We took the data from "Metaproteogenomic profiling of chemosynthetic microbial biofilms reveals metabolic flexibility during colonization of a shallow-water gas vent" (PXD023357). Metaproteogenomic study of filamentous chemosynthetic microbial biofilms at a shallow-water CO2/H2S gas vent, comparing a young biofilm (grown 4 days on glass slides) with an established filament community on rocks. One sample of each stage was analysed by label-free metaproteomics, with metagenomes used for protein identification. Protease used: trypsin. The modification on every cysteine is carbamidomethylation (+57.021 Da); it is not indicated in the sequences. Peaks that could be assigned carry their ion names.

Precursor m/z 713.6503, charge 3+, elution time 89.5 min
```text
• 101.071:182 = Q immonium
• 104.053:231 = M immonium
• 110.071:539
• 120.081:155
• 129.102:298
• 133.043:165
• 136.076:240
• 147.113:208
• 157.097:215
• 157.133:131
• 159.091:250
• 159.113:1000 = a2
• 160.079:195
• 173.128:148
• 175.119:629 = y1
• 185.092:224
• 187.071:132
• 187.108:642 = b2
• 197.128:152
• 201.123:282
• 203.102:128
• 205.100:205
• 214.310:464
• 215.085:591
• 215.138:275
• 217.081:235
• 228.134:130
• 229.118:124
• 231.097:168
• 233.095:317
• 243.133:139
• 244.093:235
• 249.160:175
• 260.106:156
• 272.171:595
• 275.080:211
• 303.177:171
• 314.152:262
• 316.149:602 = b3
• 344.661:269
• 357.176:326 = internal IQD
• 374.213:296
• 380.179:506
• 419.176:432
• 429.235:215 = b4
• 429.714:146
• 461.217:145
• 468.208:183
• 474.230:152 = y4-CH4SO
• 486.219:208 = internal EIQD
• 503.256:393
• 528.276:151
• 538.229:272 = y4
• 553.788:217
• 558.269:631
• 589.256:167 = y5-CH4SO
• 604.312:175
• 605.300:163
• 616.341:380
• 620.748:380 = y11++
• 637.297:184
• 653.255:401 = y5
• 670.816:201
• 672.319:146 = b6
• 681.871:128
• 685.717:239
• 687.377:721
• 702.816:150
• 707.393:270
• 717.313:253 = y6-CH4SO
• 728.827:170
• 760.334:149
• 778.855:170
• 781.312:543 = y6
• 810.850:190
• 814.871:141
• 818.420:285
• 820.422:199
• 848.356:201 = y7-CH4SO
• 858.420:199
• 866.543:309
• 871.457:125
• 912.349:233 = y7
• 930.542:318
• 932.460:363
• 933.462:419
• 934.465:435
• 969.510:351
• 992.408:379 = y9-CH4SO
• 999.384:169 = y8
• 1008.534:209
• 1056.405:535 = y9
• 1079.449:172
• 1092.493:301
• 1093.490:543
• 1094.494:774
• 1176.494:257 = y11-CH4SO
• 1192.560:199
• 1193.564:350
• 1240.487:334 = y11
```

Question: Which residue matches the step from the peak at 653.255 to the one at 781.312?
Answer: The residue mass of glutamine (Q) is 128.059, which matches the gap of 128.057.

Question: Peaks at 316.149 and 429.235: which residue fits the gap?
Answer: The gap comes to 113.086. The residue that fits is leucine or isoleucine (L/I), residue mass 113.084.

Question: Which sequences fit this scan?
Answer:
* SVEIQDINPSGSMQDSM(+15.99)ER (0.99)

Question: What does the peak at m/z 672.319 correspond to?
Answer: Ion b6 is the peak at m/z 672.319: the first 6 residues (SVEIQD), charge 1+.

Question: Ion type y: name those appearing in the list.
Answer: y1, y4, y5, y6, y7, y8, y9 and y11.

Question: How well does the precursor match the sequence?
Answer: The error is +1.6 ppm, given a calculated m/z of 713.6491.

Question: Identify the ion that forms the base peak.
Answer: Ion a2 is the peak at m/z 159.113: the first 2 residues (SV), charge 1+, minus CO.